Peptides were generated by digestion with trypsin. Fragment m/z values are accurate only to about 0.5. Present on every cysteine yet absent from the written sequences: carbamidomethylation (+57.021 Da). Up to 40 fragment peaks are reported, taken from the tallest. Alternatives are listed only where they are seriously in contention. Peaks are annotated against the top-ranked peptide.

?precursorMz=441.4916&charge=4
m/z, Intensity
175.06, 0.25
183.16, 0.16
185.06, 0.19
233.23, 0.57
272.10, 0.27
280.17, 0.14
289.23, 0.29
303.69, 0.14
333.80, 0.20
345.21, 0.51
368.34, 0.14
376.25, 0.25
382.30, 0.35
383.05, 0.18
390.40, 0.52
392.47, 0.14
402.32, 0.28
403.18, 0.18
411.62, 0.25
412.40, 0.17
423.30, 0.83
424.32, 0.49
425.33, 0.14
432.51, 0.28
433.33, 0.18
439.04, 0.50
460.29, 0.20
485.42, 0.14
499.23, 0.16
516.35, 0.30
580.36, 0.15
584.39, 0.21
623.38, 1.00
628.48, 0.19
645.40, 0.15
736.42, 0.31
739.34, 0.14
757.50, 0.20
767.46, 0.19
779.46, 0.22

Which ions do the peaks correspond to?
175.06 [y1], 289.23 [y2], 402.32 [y3], 516.35 [y4], 645.40 [y5], 333.80 [b6^2], 779.46 [b7], 390.40 [b7^2], 439.04 [b8^2], 183.16 [b2-NH3]

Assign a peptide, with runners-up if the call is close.
AKSHLELPLEENLNR
Probability: 99%

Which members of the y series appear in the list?
y1, y2, y3, y4 and y5.

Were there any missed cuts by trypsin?
Missed after K2; count 1.